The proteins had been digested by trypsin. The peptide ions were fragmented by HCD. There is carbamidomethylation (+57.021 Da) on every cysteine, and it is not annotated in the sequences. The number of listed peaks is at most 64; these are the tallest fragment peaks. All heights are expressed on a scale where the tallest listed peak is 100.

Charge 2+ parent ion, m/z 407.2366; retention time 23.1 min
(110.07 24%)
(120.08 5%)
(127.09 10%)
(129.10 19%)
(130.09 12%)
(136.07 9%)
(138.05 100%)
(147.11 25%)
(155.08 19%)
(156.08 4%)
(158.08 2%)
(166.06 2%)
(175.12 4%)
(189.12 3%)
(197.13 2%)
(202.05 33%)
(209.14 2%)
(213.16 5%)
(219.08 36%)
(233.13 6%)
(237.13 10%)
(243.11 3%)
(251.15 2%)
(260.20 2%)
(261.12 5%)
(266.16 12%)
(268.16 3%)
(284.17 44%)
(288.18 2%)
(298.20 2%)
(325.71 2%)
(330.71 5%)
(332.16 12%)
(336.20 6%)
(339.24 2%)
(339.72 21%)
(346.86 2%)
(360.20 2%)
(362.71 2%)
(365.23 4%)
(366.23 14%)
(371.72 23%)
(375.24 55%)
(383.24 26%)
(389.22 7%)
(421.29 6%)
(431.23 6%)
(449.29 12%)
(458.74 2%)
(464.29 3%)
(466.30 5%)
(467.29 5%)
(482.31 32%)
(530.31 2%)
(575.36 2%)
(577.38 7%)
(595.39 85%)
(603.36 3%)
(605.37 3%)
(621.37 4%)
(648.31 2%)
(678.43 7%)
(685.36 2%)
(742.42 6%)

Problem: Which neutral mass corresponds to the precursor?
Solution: From (m/z − 1.00728) × 2 we get 812.459 Da.

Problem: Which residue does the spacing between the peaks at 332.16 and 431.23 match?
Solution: The separation is 99.07, consistent with valine (V) at residue mass 99.07.

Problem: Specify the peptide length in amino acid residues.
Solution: 7 residues long.

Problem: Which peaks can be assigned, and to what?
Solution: 595.39 [y5]; 375.24 [precursor-CH4SO^2+]; 284.17 [y2]; 219.08 [b2]; 482.31 [y4]; 383.24 [y3]; 147.11 [y1]; 110.07 [immonium H]; 371.72 [y6^2+]; 339.72 [y6-CH4SO^2+]; 129.10 [y1-H2O]; 155.08 [b2-CH4SO]; 266.16 [y2-H2O]; 130.09 [y1-NH3]; 449.29 [int. LVVH]; 332.16 [b3]; 237.13 [int. VH]; 678.43 [y6-CH4SO]; 431.23 [b4]; 336.20 [int. VVH]; 233.13 [int. M[Oxidation]L-CO]; 742.42 [y6]; 466.30 [b5-CH4SO]; 261.12 [int. M[Oxidation]L]; 213.16 [int. LV]; 365.23 [y3-H2O]; 603.36 [b6-CH4SO]; 464.29 [y4-H2O]; 268.16 [b3-CH4SO]; 209.14 [int. VH-CO]; 298.20 [y5^2+]

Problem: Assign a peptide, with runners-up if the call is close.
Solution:
- AM[Oxidation]LVVHK (prob. 99%)

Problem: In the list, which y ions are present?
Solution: y1, y2, y3, y4, y5 and y6.